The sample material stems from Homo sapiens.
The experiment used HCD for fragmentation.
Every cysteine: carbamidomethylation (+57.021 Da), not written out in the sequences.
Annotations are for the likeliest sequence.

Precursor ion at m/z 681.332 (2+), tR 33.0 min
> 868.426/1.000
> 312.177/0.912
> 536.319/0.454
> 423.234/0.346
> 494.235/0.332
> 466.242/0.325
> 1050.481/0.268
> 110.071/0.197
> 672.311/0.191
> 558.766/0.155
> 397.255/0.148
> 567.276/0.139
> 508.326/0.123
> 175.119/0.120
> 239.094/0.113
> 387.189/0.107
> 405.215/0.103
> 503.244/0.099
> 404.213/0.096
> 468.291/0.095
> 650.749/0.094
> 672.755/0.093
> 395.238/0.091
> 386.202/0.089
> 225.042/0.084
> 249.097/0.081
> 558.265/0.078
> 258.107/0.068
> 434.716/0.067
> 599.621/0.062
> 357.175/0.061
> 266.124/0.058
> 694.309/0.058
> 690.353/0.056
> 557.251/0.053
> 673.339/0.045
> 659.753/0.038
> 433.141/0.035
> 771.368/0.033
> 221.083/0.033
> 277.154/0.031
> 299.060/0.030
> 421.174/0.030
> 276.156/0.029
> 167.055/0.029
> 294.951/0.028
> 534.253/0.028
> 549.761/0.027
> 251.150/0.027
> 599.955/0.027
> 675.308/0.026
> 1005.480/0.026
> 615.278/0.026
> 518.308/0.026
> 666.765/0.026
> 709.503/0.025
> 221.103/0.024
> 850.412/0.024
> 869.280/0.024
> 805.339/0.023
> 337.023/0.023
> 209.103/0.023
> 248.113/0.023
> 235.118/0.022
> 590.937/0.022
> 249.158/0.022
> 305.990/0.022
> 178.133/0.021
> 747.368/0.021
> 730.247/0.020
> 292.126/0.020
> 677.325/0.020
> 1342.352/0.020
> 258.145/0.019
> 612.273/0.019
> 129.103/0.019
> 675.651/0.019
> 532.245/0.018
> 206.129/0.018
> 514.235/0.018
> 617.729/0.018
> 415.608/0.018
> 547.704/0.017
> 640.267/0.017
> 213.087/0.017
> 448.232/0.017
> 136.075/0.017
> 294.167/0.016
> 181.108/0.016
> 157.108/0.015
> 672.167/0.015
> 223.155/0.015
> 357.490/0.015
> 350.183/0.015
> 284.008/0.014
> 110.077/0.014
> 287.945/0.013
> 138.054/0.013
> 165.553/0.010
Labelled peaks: y1 at 175.119, y2 at 312.177, y4 at 514.235, y5 at 615.278, y6 at 672.311, y7 at 771.368, y8 at 868.426, y8++ at 434.716, y9 at 1005.480, y9++ at 503.244, y10++ at 567.276, b3 at 357.175, b4 at 494.235, b6 at 690.353, b7 at 747.368, b10 at 1050.481, y1-H2O at 157.108, y2-H2O at 294.167, y8-H2O at 850.412, y10-H2O++ at 558.265, y10-NH3++ at 558.766, b6-NH3 at 673.339, a4 at 466.242, internal HP at 235.118, internal VGT at 258.145, internal QH at 266.124, internal PVGTSD at 557.251, imm H at 110.071
Top hit: LDQHPVGTSDHR
How sure: 99%
Modifications: none
Calculated monoisotopic mass: 1360.6484 Da
Share of listed intensity explained: 56%
Bonds covered: 9 of 11
Protein match: MHC class I polypeptide-related sequence A (MICA, Q29983)
Organism: Homo sapiens